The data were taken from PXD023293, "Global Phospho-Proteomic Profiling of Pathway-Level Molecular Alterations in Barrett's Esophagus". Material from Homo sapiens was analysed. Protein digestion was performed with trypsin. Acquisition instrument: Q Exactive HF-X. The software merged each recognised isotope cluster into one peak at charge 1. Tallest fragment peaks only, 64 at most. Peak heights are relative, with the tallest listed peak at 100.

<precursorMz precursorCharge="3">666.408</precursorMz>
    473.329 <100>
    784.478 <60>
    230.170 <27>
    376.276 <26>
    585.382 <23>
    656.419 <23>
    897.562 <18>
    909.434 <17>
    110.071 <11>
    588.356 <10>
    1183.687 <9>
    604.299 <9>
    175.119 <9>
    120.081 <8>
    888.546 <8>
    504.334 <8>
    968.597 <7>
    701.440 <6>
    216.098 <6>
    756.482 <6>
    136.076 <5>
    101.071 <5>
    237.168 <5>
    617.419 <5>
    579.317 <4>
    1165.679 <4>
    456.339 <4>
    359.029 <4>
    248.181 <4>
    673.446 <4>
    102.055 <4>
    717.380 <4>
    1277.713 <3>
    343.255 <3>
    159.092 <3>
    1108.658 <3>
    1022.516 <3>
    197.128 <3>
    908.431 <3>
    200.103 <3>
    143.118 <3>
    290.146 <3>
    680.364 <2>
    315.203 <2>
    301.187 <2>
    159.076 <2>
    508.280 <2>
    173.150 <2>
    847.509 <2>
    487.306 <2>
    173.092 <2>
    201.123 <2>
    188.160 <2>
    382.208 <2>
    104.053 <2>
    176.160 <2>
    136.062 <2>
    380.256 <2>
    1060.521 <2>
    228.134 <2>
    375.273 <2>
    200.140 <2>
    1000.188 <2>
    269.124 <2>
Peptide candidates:
1. (tmt)-LLEAQIATGGIIDPK(tmt), probability 0.99
Modified residues: a TMT 6/10/11-plex tag on the N-terminus and a TMT 6/10/11-plex tag on K15
Chemical formula: C85[13C]8H159N19[15N]2O26
Calculated mass: 1996.1974 Da
Intensity explained: 69%
Bond coverage: 12 of 14
From protein: Desmoplakin (DSP, P15924)
Position in protein: 2367-2381
Explained peaks:
    473.329 <100> [y2]
    784.478 <60> [b5]
    230.170 <27> [intact tag]
    376.276 <26> [y1]
    585.382 <23> [b3]
    656.419 <23> [b4]
    897.562 <18> [b6]
    909.434 <17> [?]
    110.071 <11> [?]
    588.356 <10> [y3]
    1183.687 <9> [b10]
    604.299 <9> [?]
    175.119 <9> [?]
    120.081 <8> [?]
    888.546 <8> [?]
    504.334 <8> [?]
    968.597 <7> [b7]
    701.440 <6> [y4]
    216.098 <6> [TGG internal]
    756.482 <6> [a5]
    136.076 <5> [?]
    101.071 <5> [Q immonium]
    237.168 <5> [y2 2+]
    617.419 <5> [?]
    579.317 <4> [?]
    1165.679 <4> [b10-H2O]
    456.339 <4> [b2]
    359.029 <4> [?]
    248.181 <4> [?]
    673.446 <4> [?]
    102.055 <4> [E immonium]
    717.380 <4> [?]
    1277.713 <3> [?]
    343.255 <3> [b1]
    159.092 <3> [?]
    1108.658 <3> [b9-H2O]
    1022.516 <3> [?]
    197.128 <3> [?]
    908.431 <3> [?]
    200.103 <3> [AQ internal]
    143.118 <3> [?]
    290.146 <3> [?]
    680.364 <2> [?]
    315.203 <2> [?]
    301.187 <2> [?]
    159.076 <2> [TG internal]
    508.280 <2> [?]
    173.150 <2> [?]
    847.509 <2> [?]
    487.306 <2> [?]
    173.092 <2> [AT internal]
    201.123 <2> [?]
    188.160 <2> [?]
    382.208 <2> [?]
    104.053 <2> [?]
    176.160 <2> [?]
    136.062 <2> [?]
    380.256 <2> [?]
    1060.521 <2> [?]
    228.134 <2> [GGI internal]
    375.273 <2> [?]
    200.140 <2> [?]
    1000.188 <2> [?]
    269.124 <2> [?]